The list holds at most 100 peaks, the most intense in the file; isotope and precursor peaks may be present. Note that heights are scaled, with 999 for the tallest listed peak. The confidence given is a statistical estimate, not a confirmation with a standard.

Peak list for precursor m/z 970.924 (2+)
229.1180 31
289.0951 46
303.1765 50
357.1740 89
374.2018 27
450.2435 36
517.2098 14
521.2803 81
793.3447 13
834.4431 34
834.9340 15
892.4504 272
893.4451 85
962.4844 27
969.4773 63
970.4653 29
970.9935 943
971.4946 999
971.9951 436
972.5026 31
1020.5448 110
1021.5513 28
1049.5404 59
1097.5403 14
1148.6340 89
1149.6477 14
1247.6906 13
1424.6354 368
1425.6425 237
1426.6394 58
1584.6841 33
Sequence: VEQC(+57.02)PDDQGYEVAFAGR
Confidence in the match: probable, 90%
Modifications: carbamidomethylation on C4
Chemical formula: C82H121N23O30S
Calculated monoisotopic mass: 1939.8370 Da
Bonds covered: 7 of 16
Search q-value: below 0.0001
Taxon: Pseudomonas putida
Residues the ladder does not order: V1-E2, P5-D7, Q8-V12, A15-R17
Ions assigned:
m/z 229.1180: b2
m/z 289.0951: int. QC(+57.02)
m/z 303.1765: y3
m/z 357.1740: b3
m/z 450.2435: y4
m/z 517.2098: b4
m/z 521.2803: y5
m/z 1097.5403: y10
m/z 1424.6354: y13
m/z 1425.6425: y13 M+1
m/z 1426.6394: y13 M+2
m/z 1584.6841: y14

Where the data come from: Source organism: Pseudomonas putida KT2440. Digestion of the proteins employed trypsin. The peptides were measured on LTQ Orbitrap XL.